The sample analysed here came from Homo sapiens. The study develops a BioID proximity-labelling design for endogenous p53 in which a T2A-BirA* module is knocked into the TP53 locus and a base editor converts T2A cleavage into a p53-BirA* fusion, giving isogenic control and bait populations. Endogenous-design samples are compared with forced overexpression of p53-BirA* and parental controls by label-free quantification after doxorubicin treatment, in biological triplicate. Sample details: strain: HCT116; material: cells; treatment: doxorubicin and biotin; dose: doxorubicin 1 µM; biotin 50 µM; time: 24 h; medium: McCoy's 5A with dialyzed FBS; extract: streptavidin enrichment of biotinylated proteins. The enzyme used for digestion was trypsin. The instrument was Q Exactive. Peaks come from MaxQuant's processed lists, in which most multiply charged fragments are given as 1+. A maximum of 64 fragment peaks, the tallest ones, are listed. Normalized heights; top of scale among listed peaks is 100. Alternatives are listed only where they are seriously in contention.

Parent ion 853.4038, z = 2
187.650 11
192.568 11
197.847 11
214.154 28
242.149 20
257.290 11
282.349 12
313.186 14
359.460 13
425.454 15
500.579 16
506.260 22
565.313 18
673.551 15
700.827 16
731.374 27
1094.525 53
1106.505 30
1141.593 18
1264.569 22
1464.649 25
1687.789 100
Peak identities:
214.154: a2
242.149: b2
313.186: b3
506.260: y6
731.374: y8
1106.505: y12
1264.569: y14
1464.649: y16
Rank 1: QIAESANSSSPQSSAGGK, probability 90%
Modifications: none; Chemical formula: C67H112N22O30; Mass error: +0.9 ppm; Explained intensity: 37%; Bonds covered: 6 of 17; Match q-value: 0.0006; Protein's organism: Homo sapiens; Neutral mass: 1704.793 Da